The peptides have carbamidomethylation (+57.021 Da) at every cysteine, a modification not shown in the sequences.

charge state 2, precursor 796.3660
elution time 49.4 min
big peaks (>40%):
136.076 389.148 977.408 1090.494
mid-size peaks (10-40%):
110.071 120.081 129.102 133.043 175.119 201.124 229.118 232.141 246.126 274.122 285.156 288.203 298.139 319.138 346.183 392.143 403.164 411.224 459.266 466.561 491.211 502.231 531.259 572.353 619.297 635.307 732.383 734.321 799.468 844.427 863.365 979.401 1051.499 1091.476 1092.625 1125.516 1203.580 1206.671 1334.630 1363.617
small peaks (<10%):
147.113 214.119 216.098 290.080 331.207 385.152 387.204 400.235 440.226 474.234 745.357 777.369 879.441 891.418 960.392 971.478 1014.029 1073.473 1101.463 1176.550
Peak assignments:
175.119 y1+ +R
346.183 y3+ +GN
459.266 y4+ +I
619.297 y5+ +C
734.321 y6+ +D
863.365 y7+ +E
977.408 y8+ +N
1090.494 y9+ +I
1203.580 y10+ +I
1363.617 y11+ +C
229.118 b2+ +VE
389.148 b3+ +C
502.231 b4+ +I
960.392 y8-NH3+
1073.473 y9-NH3+
201.124 a2+
474.234 a4+
246.126 CI-CO internal
274.122 CI internal
285.156 IGN internal
290.080 EC internal
385.152 ECI-H2O internal
387.204 CII internal
403.164 ECI internal
133.043 imm. C(cam)
Candidates, best first:
- VECIINEDCIGNR - 99%
PTMs: only the fixed ones
Elemental formula: C63H106N20O24S2
Error: +2.8 ppm
Matched intensity: 55%
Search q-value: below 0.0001
Organism: Nasonia vitripennis
Order taken from the database: V1-E2, G11-N12

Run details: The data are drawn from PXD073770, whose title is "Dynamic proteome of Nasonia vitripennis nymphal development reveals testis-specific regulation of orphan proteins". The sample material stems from Nasonia vitripennis. Proteolysis: trypsin. MS used: Q Exactive HF.